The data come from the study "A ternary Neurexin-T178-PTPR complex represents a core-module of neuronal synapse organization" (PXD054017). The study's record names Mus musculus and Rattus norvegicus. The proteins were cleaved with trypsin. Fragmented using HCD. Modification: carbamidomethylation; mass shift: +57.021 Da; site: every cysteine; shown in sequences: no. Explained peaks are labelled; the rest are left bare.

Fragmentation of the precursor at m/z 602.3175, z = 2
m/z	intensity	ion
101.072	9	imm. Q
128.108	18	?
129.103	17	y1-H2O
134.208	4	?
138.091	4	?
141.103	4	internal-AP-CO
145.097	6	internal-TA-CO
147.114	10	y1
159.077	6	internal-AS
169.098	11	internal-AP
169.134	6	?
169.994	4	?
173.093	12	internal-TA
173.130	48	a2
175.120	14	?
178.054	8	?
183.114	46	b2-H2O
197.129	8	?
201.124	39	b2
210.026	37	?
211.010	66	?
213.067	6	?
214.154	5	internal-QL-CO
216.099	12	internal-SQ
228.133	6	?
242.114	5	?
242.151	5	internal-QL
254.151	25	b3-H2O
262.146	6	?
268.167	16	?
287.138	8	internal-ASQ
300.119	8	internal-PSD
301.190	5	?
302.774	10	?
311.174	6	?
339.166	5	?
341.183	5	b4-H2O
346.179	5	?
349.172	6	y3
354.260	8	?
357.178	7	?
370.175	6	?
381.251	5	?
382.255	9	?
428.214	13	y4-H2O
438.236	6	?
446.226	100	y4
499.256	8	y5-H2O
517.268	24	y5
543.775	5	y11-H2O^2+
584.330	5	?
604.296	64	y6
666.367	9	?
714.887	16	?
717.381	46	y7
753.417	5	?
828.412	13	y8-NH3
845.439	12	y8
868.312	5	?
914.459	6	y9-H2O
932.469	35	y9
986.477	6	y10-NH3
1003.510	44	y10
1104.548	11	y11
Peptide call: VTASQLSAPSDK (near certain)
Modified residues: none | Molecular formula: C50H86N14O20 | Precursor error: +5.1 ppm | Backbone bonds with an ion: 10 of 11 | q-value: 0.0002 | Organism: Rattus norvegicus | Neutral mass: 1202.620 Da